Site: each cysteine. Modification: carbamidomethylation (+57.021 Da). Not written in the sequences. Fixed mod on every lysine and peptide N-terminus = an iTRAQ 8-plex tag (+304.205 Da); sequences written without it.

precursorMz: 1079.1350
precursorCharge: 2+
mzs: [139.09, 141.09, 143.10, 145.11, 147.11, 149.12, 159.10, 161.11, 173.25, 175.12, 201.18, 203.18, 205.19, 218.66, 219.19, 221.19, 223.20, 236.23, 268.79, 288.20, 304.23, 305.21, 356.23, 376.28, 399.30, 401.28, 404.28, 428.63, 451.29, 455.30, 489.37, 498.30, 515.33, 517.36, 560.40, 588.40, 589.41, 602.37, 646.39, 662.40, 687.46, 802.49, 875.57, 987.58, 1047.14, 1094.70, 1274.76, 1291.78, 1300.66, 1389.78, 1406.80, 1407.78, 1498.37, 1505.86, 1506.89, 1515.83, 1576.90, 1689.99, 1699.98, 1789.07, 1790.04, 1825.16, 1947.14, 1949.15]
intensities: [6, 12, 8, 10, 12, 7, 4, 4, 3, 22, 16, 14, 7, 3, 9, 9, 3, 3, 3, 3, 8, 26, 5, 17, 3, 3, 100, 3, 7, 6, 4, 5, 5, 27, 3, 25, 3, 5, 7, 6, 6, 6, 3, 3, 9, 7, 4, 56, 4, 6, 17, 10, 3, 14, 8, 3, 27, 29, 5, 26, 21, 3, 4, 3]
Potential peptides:
- VIAVDGGM(+15.99)KFNIIR, very high
Modifications: oxidation on M8 | Formula: C83[13C]14H165N25[15N]2O25S | Calculated monoisotopic mass: 2156.2601 Da | Precursor error: -2.2 ppm | Matched intensity: 60% | Bond coverage: 11 of 13 | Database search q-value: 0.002 | Source protein: Carbamoyl phosphate synthase arginine-specific large chain (PHATRDRAFT_24195, B7GEG8) | Protein's organism: Phaeodactylum tricornutum | Neutral mass: 2156.255 Da | Order not shown by the fragments: G6-M8
Peak assignments: 175.12 [y1], 288.20 [y2], 305.21 [whole tag], 376.28 [a1], 401.28 [y3], 404.28 [b1], 489.37 [a2], 498.30 [y4-17], 515.33 [y4], 517.36 [b2], 560.40 [a3], 588.40 [b3], 662.40 [y5], 687.46 [b4], 802.49 [b5], 1047.14 [parent-64^2], 1094.70 [y6], 1291.78 [y9-64], 1406.80 [y10-64], 1505.86 [y11-64], 1576.90 [y12-64], 1689.99 [y13-64]

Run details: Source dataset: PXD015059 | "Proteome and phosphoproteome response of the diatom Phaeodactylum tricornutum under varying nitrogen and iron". The biological material was derived from Phaeodactylum tricornutum. Proteolysis was carried out with trypsin. Data were collected on LTQ Orbitrap Velos.